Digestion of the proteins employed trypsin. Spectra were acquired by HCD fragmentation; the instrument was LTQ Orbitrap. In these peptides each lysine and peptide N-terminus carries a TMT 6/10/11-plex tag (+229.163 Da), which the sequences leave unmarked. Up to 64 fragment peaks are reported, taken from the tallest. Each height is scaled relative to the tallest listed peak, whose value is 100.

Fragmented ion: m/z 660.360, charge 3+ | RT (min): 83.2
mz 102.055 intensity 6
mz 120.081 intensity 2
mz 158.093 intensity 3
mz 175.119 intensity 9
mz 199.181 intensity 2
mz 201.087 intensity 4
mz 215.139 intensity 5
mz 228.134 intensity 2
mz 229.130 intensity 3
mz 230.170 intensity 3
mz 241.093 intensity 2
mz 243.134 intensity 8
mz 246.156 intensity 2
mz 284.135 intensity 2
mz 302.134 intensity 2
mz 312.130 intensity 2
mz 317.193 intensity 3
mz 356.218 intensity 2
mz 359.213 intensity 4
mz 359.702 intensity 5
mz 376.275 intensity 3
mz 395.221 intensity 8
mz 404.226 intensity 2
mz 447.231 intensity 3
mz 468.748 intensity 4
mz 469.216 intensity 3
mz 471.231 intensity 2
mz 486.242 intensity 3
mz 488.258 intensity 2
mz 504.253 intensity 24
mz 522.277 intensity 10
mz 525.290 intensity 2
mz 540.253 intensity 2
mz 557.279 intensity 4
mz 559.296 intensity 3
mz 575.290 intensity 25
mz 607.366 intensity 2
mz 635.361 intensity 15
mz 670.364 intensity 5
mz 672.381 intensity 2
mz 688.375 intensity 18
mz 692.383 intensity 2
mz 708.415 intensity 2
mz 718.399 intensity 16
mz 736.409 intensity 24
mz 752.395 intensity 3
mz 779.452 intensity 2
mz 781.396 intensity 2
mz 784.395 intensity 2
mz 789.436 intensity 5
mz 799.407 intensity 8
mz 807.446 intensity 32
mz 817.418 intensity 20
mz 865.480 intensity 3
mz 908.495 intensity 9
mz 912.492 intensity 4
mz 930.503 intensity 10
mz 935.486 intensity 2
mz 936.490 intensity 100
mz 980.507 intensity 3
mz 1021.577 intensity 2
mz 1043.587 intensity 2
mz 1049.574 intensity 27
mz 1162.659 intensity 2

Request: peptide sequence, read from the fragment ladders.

The precursor has m/z 660.360 and charge 3+, which gives a neutral mass of 1978.058 Da.

Beginning at water plus a proton (19.018), read the y ions from the C-terminus:
y1 175.119: +156.101 = R
y? 447.231: +272.112 = residues left unassigned
y? 504.253: +57.022 = G
y? 575.290: +71.037 = A
y? 688.375: +113.085 = L/I
y? 817.418: +129.043 = E
y? 930.503: +113.085 = L/I
y? 1043.587: +113.084 = L/I
Taking the last y ion from MH+ leaves 935.48 = residues left unassigned

With a proton (1.007) as the starting point, the b ladder from the N-terminus reads:
b1 359.213: +358.206 = E with the terminal +229.16
b2 522.277: +163.064 = Y
b3 635.361: +113.084 = L/I
b4 736.409: +101.048 = T
b5 807.446: +71.037 = A
b6 936.490: +129.044 = E
b7 1049.574: +113.084 = L/I
b8 1162.659: +113.085 = L/I

Combined: EYLTAELLELAG(272.112 Da)R. These steps give only the mass of each gap. Leu and Ile weigh the same, so both are written L.

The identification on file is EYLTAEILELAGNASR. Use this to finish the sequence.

The gap of 272.112 is NAS, calculated 272.112.
The peptide's calculated mass is 1978.057 Da.

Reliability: 98%
What each peak is: imm. E 102.06; y1-NH3 158.09; y1 175.12; internal AE 201.09; internal LT 215.14; cleaved tag 230.17; internal EI 243.13; internal TAE 302.13; internal EIL 356.22; b1 359.21; y4 447.23; y5-H2O 486.24; y5 504.25; b2 522.28; y6-H2O 557.28; y6 575.29; a3 607.37; b3 635.36; y7-H2O 670.36; y7 688.38; a4 708.42; b4-H2O 718.40; b4 736.41; a5 779.45; b5-H2O 789.44; y8-H2O 799.41; b5 807.45; y8 817.42; a6 908.50; y9-H2O 912.49; y9 930.50; b6 936.49; a7 1021.58; y10 1043.59; b7 1049.57; b8 1162.66